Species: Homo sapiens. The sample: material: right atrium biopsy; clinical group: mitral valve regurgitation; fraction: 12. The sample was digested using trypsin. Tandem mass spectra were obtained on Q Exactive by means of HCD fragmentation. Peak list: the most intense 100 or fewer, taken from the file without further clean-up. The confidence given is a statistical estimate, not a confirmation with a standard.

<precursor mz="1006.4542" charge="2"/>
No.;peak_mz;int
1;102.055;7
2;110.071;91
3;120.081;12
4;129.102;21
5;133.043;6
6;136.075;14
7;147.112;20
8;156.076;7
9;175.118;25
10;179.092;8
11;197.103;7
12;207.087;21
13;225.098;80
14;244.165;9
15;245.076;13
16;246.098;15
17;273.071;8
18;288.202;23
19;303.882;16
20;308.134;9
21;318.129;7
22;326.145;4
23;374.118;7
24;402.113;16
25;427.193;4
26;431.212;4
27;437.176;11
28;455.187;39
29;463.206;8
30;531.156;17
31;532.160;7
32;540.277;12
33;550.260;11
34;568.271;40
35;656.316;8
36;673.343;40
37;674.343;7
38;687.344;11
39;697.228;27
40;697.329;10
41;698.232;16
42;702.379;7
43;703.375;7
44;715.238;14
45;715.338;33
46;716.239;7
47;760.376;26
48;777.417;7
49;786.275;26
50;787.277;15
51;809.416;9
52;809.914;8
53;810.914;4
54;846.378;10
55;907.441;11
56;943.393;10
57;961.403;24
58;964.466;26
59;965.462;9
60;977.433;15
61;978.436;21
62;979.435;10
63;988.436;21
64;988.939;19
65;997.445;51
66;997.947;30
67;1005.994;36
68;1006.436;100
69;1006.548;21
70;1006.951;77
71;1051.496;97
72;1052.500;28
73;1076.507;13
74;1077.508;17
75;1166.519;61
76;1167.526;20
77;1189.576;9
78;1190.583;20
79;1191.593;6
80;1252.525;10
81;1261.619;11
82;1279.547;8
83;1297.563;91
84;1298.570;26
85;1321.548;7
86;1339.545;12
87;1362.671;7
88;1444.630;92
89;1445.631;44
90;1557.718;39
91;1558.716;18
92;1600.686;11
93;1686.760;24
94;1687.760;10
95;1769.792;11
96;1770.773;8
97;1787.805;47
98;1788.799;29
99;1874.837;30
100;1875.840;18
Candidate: HSTELFMDSGFSPLC[+57.0215]QR, probability 0.99
Mods: carbamidomethylation on C15 | Formula: C86H130N24O28S2 | Calculated monoisotopic mass: 2010.8928 Da | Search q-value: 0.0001 | From protein: Acetyl-CoA carboxylase 2 (ACACB, O00763) | Residues: 1349-1365 | Protein's organism: Homo sapiens | Measured neutral mass: 2010.894 Da
Fragment matches:
y1 +R: 175.118
y3 +C[+57.0215]Q: 463.206
y5 +PL: 673.343
y6 +S: 760.376
y7 +F: 907.441
y8 +G: 964.466
y9 +S: 1051.496
y10 +D: 1166.519
y11 +M: 1297.563
y12 +F: 1444.630
y13 +L: 1557.718
y14 +E: 1686.760
y15 +T: 1787.805
y16 +S: 1874.837
b2 +HS: 225.098
b3 +T: 326.145
b4 +E: 455.187
b5 +L: 568.271
b6 +F: 715.338
b7 +M: 846.378
b8 +D: 961.403
b11 +SGF: 1252.525
y5-NH3: 656.316
y11-H2O: 1279.547
y15-H2O: 1769.792
y15-NH3: 1770.773
b2-H2O: 207.087
b3-H2O: 308.134
b4-H2O: 437.176
b5-H2O: 550.260
b6-H2O: 697.329
b8-H2O: 943.393
b12-H2O: 1321.548
a2: 197.103
a4: 427.193
a5: 540.277
a6: 687.344
p-H2O++: 997.445
int(STE): 318.129
int(STEL): 431.212
imm. E: 102.055
imm. H: 110.071
imm. F: 120.081
imm. C(cam): 133.043
y5 isotope: 674.343
y8 isotope: 965.462
p-H2O++ isotope: 997.947
y9 isotope: 1052.500
y10 isotope: 1167.526
y11 isotope: 1298.570
y12 isotope: 1445.631
y13 isotope: 1558.716
y14 isotope: 1687.760
y15 isotope: 1788.799
y16 isotope: 1875.840